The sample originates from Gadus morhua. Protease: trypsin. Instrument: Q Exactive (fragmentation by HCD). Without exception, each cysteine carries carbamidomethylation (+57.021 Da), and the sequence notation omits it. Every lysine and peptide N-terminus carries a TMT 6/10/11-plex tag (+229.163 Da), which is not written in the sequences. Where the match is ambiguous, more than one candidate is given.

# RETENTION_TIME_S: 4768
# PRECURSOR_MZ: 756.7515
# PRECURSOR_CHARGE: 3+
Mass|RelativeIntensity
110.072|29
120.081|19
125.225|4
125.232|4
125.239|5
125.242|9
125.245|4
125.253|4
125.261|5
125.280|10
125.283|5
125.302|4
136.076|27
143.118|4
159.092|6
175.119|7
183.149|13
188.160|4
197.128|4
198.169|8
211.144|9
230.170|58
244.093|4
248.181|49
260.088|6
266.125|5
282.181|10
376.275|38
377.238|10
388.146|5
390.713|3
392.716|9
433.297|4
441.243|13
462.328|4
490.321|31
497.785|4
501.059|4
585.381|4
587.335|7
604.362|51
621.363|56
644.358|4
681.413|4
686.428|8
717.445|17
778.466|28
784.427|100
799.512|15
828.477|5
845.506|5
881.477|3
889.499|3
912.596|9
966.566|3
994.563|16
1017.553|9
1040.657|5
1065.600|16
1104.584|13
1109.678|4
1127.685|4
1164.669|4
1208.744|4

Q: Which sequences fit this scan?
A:
  FIMYPIAVSGDQINNK	99%

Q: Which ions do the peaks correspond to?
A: 120.081 = imm F, 136.076 = imm Y, 183.149 = internal-PI-CO, 211.144 = internal-PI, 230.170 = cleaved tag, 244.093 = internal-DQ, 260.088 = internal-SGD, 282.181 = internal-PIA, 376.275 = y1, 377.238 = b1, 388.146 = internal-SGDQ, 462.328 = a2, 490.321 = b2, 587.335 = y3-NH3, 604.362 = y3, 621.363 = b3, 717.445 = y4, 784.427 = b4, 828.477 = y5-NH3, 845.506 = y5, 881.477 = b5, 966.566 = a6, 994.563 = b6, 1017.553 = y7, 1065.600 = b7, 1104.584 = y8, 1164.669 = b8

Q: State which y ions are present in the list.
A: y1, y3, y4, y5, y7 and y8.